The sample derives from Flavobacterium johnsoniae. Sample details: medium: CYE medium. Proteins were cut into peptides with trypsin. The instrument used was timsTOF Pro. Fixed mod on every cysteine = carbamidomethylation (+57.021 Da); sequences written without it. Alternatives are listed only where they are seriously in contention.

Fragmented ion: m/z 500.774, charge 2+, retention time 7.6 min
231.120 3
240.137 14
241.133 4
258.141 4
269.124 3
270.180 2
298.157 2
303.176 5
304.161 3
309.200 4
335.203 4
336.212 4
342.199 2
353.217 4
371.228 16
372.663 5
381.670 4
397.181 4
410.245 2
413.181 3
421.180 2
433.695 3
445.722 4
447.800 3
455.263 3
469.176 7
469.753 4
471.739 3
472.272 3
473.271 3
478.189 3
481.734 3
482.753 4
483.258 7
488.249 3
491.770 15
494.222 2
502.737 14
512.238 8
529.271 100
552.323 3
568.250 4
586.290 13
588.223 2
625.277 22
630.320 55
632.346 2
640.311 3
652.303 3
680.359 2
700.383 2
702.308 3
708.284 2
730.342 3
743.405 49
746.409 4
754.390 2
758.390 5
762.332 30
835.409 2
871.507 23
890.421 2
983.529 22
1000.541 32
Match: EKLTPEQR - secure
Modified residues: none; Elemental formula: C42H73N13O15; Cleavages seen: 5 of 7; From protein: LTXXQ motif family protein (SAMN05444388_11379, A0A1M5UB45); Taxon: Flavobacterium johnsoniae; Neutral mass: 999.533 Da; Residues the ladder does not order: P5-E6, Q7-R8
Matched peaks: 529.271: y_4, 630.320: y_5, 743.405: y_6, 1000.541: prec, 871.507: y_7, 371.228: b_3, 491.770: prec-18^2, 240.137: b_2-18, 512.238: y_4-17, 303.176: y_2, 258.141: b_2, 353.217: b_3-18, 472.272: b_4, 680.359: b_6-18